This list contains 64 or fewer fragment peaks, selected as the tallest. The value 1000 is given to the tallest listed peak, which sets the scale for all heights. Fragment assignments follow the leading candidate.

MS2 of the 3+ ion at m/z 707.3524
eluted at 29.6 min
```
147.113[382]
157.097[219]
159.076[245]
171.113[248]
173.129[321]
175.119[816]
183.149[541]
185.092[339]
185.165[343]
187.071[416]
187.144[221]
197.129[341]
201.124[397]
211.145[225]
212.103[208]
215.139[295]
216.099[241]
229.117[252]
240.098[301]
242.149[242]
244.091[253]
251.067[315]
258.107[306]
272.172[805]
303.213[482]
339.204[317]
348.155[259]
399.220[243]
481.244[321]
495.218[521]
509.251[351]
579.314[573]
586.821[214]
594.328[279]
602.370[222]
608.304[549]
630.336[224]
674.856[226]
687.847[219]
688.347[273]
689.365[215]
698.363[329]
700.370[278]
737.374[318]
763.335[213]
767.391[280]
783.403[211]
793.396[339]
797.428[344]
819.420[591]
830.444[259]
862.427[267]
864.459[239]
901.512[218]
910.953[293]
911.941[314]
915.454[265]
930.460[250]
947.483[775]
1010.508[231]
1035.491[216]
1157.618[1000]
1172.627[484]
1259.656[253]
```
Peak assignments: y_1 at 175.119, y_2 at 303.213, y_5 at 602.370, y_8 at 901.512, y_11 at 1172.627, y_11^2 at 586.821, y_12 at 1259.656, y_12^2 at 630.336, y_13^2 at 687.847, y_14^2 at 737.374, y_16^2 at 862.427, y_17^2 at 910.953, b_2 at 187.071, a_2 at 159.076, int AAD at 258.107, int PSY at 348.155, y_13^2+i at 688.347
Proposed sequence: EGIPSYVDSP[Oxidation]SAADLAIDKR - favoured
Neutral mass: 2119.035 Da

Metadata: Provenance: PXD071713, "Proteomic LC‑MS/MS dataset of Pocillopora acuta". Sample origin: Pocillopora acuta. Recorded for this sample: material: whole larvae (pool of 10); time: planula larva. Enzyme: trypsin. Instrument: Q Exactive HF; fragmentation: HCD.